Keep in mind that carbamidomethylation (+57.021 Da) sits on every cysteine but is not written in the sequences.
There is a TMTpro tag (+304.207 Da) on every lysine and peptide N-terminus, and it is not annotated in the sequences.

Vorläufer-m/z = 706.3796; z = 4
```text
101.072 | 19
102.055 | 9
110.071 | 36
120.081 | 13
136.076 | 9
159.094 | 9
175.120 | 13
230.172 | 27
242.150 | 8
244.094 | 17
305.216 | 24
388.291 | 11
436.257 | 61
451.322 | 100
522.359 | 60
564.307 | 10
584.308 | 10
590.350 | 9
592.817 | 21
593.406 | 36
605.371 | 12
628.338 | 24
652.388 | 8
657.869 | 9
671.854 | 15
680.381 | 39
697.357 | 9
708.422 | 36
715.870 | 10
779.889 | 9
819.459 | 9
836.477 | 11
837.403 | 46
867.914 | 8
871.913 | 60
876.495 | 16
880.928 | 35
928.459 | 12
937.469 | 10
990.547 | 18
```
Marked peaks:
* 451.32 = y1 +K
* 522.36 = y2 +A
* 593.41 = y3 +A
* 708.42 = y4 +D
* 836.48 = y5 +Q
* 436.26 = b1 +M
* 680.38 = b3 +PF
* 876.50 = b5 +PV
* 990.55 = b6 +N
* 564.31 = b7^2+ +H
* 592.82 = b8^2+ +G
* 628.34 = b9^2+ +A
* 671.85 = b10^2+ +S
* 779.89 = b12^2+ +SE
* 837.40 = b13^2+ +D
* 880.93 = b14^2+ +S
* 937.47 = b15^2+ +L
* 819.46 = y5-NH3
* 584.31 = b8-NH3^2+
* 871.91 = b14-H2O^2+
* 928.46 = b15-H2O^2+
* 652.39 = a3
* 242.15 = internal LQ
* 244.09 = internal QD
* 101.07 = immonium Q
* 102.06 = immonium E
* 110.07 = immonium H
* 120.08 = immonium F
* 305.22 = intact tag
Interpretation: MPFPVNHGASSEDSLLQDAAK [very likely, 90%]
PTMs: only the fixed ones | Calculated mass: 2821.4566 Da | Matched intensity: 86% | Backbone bonds with an ion: 17 of 20 | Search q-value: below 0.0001 | Organism: Mus musculus | Measured neutral mass: 2821.489 Da

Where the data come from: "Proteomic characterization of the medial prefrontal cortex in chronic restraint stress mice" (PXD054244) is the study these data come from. The sample was obtained from Mus musculus. Recorded for this sample: material: medial prefrontal cortex. Enzyme used for proteolysis: trypsin. The mass spectrometer used for acquisition was Orbitrap Fusion Lumos.